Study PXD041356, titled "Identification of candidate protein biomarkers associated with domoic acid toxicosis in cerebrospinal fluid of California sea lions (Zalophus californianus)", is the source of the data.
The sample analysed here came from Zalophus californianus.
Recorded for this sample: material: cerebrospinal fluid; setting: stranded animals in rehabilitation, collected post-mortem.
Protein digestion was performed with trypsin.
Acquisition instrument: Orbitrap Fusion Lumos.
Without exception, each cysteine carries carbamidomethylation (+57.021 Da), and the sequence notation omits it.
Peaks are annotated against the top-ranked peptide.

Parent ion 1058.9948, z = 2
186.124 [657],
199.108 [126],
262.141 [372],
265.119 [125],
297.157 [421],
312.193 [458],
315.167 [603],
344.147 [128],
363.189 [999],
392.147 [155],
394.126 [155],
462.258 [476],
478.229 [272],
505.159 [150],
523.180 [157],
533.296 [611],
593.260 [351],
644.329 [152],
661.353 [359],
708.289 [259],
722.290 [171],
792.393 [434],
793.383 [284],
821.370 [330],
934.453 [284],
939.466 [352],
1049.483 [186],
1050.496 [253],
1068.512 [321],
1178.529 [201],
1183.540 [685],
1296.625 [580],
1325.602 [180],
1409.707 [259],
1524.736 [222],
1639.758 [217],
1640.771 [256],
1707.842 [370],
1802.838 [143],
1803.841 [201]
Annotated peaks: b2+ at 186.124 | y2+ at 262.141 | b3-H2O+ at 297.157 | b3+ at 315.167 | int(DDL) at 344.147 | y3+ at 363.189 | int(DEF) at 392.147 | int(YDD) at 394.126 | y4+ at 462.258 | b4+ at 478.229 | y5+ at 533.296 | b5+ at 593.260 | y6-NH3+ at 644.329 | y6+ at 661.353 | b6+ at 708.289 | y7+ at 792.393 | b7+ at 821.370 | b8+ at 934.453 | y8+ at 939.466 | b9+ at 1049.483 | prec-NH3++ at 1050.496 | y9+ at 1068.512 | b10+ at 1178.529 | y10+ at 1183.540 | y11+ at 1296.625 | b11+ at 1325.602 | y12+ at 1409.707 | y13+ at 1524.736 | y14+ at 1639.758 | y14+ isotope at 1640.771 | y15+ at 1802.838 | y15+ isotope at 1803.841
Sequences that fit:
#1 GKEYDDLLDEFMQAVTDK, confident
Molecular formula: C92H141N21O34S
Monoisotopic mass: 2115.9671 Da
Matched intensity: 86%
Protein's organism: Zalophus californianus